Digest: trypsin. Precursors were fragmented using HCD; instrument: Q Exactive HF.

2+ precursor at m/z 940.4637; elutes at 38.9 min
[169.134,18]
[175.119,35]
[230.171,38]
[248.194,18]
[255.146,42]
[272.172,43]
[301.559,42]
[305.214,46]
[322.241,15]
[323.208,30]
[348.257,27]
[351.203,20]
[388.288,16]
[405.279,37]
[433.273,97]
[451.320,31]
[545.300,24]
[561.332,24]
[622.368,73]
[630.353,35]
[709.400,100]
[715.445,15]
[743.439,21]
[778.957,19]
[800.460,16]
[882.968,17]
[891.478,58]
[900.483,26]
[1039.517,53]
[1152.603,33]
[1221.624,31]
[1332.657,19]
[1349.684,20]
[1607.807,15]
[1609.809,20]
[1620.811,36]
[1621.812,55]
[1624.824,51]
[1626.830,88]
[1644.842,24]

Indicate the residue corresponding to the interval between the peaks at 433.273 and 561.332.
It works out to 128.059, which fits glutamine (Q) (residue mass 128.059).

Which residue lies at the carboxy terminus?
R, that is, arginine.

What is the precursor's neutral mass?
The m/z less the proton mass (1.00728), all multiplied by 2, is 1878.913 Da.

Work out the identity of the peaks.
175.119 is y1, 255.146 is y2-NH3, 272.172 is y2, 305.214 is cleaved tag, 351.203 is int PGPV, 405.279 is a1, 433.273 is b1, 561.332 is b2, 622.368 is y6, 630.353 is b3-H3PO4, 709.400 is y7, 743.439 is b4-H3PO4, 800.460 is b5-H3PO4, 891.478 is p-H3PO4^2, 1039.517 is y11, 1152.603 is y12, 1221.624 is y13-H3PO4, 1349.684 is y14-H3PO4

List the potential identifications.
(+304.21)-QQS(+79.97)LGGSESPGPVPR
Probability: 99%

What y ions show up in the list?
y1, y2, y6, y7, y11 and y12.

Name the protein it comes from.
FHF complex subunit HOOK-interacting protein 1B (Fhip1b, Q3U2I3), residues 508 to 522.

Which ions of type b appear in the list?
b1 and b2.